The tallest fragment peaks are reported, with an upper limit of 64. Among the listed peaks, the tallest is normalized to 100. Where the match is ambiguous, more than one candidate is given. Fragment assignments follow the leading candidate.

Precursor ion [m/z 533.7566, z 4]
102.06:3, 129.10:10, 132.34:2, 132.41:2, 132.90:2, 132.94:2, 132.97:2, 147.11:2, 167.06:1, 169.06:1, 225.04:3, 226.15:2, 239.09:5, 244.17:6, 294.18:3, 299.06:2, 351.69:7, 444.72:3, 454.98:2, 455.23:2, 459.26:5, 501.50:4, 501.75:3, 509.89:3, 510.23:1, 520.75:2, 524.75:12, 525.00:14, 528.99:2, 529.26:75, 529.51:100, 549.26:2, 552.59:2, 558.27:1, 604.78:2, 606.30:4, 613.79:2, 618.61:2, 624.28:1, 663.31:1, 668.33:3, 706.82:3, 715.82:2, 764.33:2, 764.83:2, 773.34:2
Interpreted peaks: {"147.11": "y1 +K", "244.17": "y2 +P", "459.26": "y4 +SQ", "294.18": "y5++ +K", "351.69": "y6++ +D", "444.72": "y8++ +GE", "606.30": "y15+++", "454.98": "y15++++", "668.33": "y17+++ +GE", "501.50": "y17++++", "558.27": "b9++", "715.82": "b12++ +EGE", "773.34": "b13++ +D", "129.10": "y1-H2O", "226.15": "y2-H2O", "169.06": "b2-H2O", "549.26": "b9-H2O++", "613.79": "b10-H2O++", "706.82": "b12-H2O++", "764.33": "b13-H2O++", "764.83": "b13-NH3++", "102.06": "a1", "529.26": "p-H2O++++", "529.51": "p-NH3++++", "455.23": "y15++++ M+1", "501.75": "y17++++ M+1"}
Proposed peptides:
#1 EGEKREEEKEGEDKSQPK - almost certain
Monoisotopic mass: 2131.0029 Da; Error: -2.6 ppm; Cleavages seen: 9 of 17; Protein: Protein phosphatase 1 regulatory subunit 12A (PPP1R12A, O14974); Protein's organism: Homo sapiens; Measured neutral mass: 2130.997 Da; Order not shown by the fragments: G2-E3, K4-K9, G11-E12, S15-Q16

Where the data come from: The sample material stems from Homo sapiens. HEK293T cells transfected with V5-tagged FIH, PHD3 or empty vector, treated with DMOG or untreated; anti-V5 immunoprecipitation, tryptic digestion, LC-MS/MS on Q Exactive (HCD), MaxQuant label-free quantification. Sample details: strain: HEK293T; medium: DMEM with 10% fetal calf serum and 2 mM glutamine; method: Q Exactive, HCD, label-free. Digestion of the proteins employed trypsin. Acquired with HCD fragmentation.